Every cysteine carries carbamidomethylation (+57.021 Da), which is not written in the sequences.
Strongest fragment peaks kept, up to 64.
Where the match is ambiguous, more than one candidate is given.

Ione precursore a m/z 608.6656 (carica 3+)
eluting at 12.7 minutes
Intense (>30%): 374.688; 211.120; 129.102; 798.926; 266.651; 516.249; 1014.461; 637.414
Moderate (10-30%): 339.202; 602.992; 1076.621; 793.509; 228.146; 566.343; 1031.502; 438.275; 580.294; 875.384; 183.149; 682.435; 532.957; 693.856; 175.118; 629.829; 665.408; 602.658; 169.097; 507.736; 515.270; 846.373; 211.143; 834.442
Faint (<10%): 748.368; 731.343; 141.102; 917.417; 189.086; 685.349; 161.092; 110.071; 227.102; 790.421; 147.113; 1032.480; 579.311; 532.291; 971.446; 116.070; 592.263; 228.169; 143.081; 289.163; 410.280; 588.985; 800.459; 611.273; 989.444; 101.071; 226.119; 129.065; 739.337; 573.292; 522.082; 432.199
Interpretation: ARPIQVKPADSESRGGR [confident]
Chemical formula: C75H130N28O25 | Monoisotopic mass: 1822.9762 Da | Precursor mass error: -0.7 ppm | Backbone bonds with an ion: 10 of 16 | Neutral mass: 1822.975 Da
Ions assigned: 101.071 (imm(Q)); 141.102 (int PA-CO); 169.097 (int PA); 175.118 (y1); 183.149 (int PI-CO); 211.120 (b2-NH3); 211.143 (int PI); 228.146 (b2); 228.169 (int VK); 266.651 (y5 2+); 289.163 (y3); 339.202 (int PIQ); 374.688 (y7 2+); 432.199 (y8 2+); 438.275 (b4); 507.736 (y10-NH3 2+); 515.270 (y5-NH3); 516.249 (y10 2+); 532.291 (y5); 532.957 (y15 3+); 566.343 (b5); 580.294 (y11 2+); 602.658 (parent-H2O 3+); 602.992 (parent-NH3 3+); 629.829 (y12 2+); 637.414 (a6); 665.408 (b6); 685.349 (y13-NH3 2+); 693.856 (y13 2+); 731.343 (y7-NH3); 748.368 (y7); 790.421 (y15-NH3 2+); 793.509 (b7); 798.926 (y15 2+); 846.373 (y8-NH3); 917.417 (y9-NH3); 1014.461 (y10-NH3); 1031.502 (y10); 1076.621 (b10)

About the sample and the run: Experimental condition: run type: standard. The peptide ions were fragmented by HCD. The peptides are synthetic standards.